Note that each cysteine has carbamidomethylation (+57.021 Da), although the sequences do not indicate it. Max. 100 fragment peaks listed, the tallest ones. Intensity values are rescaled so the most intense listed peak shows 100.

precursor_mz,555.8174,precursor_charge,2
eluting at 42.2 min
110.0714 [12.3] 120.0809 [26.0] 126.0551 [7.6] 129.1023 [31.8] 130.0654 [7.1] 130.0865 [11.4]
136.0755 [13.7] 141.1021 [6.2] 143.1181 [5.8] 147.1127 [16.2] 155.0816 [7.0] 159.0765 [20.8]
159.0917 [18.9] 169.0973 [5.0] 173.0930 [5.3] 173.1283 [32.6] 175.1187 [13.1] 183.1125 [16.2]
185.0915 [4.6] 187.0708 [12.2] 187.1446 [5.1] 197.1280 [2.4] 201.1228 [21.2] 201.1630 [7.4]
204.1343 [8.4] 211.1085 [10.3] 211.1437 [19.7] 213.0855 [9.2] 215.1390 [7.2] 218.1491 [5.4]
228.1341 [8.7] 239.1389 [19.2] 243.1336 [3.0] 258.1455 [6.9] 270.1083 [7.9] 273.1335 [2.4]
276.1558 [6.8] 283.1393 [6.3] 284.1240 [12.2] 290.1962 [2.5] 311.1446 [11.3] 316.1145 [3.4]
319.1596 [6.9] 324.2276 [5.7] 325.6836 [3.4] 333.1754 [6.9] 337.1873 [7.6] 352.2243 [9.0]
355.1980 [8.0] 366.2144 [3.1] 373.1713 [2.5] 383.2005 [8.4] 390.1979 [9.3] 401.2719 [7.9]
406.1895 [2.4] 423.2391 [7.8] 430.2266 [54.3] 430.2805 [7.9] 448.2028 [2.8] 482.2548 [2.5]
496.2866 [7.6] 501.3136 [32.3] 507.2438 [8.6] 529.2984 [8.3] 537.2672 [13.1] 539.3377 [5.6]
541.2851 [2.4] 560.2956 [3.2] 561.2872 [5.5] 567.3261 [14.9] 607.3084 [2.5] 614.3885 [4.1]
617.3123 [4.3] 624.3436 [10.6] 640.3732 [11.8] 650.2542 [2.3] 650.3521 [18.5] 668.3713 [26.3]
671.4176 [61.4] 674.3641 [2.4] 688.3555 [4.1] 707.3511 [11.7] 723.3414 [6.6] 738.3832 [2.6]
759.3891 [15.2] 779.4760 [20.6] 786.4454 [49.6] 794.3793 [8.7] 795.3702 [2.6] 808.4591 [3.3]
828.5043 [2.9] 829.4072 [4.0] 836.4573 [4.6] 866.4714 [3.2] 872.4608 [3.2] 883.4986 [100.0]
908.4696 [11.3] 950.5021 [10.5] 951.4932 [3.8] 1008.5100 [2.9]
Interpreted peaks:
175.1187: y1 +R
430.2805: y4 +ALA
501.3136: y5 +A
671.4176: y7 +GL
786.4454: y8 +D
883.4986: y9 +P
228.1341: b2 +LN
866.4714: y9-NH3
211.1085: b2-NH3
270.1083: internal-PDG
Sequence: LNPDGLAALAR (99%)
Monoisotopic mass: 1109.6193 Da | Bonds covered: 6 of 10 | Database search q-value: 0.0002 | From protein: V-type proton ATPase subunit (409946, A0A7M7R3U8) | Protein positions: 244-254
Probable second peptide in the scan: RPEIATPANWVPGEK (3+, m/z 555.63): y1 147.1127, y2 276.1558, y3 333.1754, b3 383.2005, y4 430.2266, b4 496.2866, y5 529.2984, b5 567.3261, b6 668.3713, b8 836.4573, b9 950.5021

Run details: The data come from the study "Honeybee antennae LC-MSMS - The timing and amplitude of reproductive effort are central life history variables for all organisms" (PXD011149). The sample was prepared from Apis mellifera. The peptides come from proteins digested with trypsin. MS used: Q Exactive.